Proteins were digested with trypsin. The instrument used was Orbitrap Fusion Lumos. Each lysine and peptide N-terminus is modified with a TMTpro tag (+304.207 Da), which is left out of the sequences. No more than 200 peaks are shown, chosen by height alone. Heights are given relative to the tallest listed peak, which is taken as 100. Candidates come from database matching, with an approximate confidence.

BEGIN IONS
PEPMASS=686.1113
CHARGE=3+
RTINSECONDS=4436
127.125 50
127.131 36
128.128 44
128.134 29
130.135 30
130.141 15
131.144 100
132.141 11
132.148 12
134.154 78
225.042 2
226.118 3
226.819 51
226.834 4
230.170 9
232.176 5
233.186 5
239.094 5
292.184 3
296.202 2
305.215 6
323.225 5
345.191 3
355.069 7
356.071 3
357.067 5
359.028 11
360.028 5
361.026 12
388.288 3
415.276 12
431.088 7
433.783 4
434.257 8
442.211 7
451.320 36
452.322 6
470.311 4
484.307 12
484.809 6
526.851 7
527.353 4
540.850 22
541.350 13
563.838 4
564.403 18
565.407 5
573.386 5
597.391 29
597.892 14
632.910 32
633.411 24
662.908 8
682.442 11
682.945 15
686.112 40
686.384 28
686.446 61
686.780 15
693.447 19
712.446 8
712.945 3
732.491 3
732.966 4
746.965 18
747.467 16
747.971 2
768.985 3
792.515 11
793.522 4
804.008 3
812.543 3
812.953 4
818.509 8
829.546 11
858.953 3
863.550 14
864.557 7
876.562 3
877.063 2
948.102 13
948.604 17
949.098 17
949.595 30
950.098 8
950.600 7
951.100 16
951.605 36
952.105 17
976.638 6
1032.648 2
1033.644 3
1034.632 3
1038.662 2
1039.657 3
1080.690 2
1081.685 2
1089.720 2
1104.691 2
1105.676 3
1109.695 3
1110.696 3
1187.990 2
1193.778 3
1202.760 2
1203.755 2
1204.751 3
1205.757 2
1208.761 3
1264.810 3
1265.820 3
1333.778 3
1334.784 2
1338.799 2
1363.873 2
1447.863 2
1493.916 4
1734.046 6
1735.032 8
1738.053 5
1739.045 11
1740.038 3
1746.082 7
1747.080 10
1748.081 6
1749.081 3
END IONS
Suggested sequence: EKTLLAVEIK
Estimated confidence: 0.99
PTMs: only the fixed ones
Chemical formula: C76[13C]21H169N15[15N]6O25
Calculated mass: 2055.3125 Da
Intensity explained: 64%
Backbone bonds with an ion: 9 of 9
Precursor neutral mass: 2055.312 Da
Order not fixed by the main ion series: none
Fragment ions:
127.125 tag reporter
127.131 tag reporter
128.128 tag reporter
128.134 tag reporter
130.135 tag reporter
130.141 tag reporter
131.144 tag reporter
132.141 tag reporter
132.148 tag reporter
134.154 tag reporter
305.215 cleaved tag
433.783 b(2)^2
434.257 b(1)
451.320 y(1)
452.322 y(1) 13C
484.307 b(3)^2
484.809 b(3)^2 13C
540.850 b(4)^2
541.350 b(4)^2 13C
564.403 y(2)
565.407 y(2) 13C
597.391 b(5)^2
597.892 b(5)^2 13C
632.910 b(6)^2
633.411 b(6)^2 13C
682.442 b(7)^2
682.945 b(7)^2 13C
686.112 prec^3
686.446 prec^3 13C
686.780 prec^3 13C2
693.447 y(3)
746.965 b(8)^2
747.467 b(8)^2 13C
747.971 b(8)^2 13C2
792.515 y(4)
793.522 y(4) 13C
863.550 y(5)
864.557 y(5) 13C
949.595 b(3)-18
950.600 b(3)-18 13C
976.638 y(6)
1080.690 b(4)
1081.685 b(4) 13C
1089.720 y(7)
1193.778 b(5)
1264.810 b(6)
1265.820 b(6) 13C
1363.873 b(7)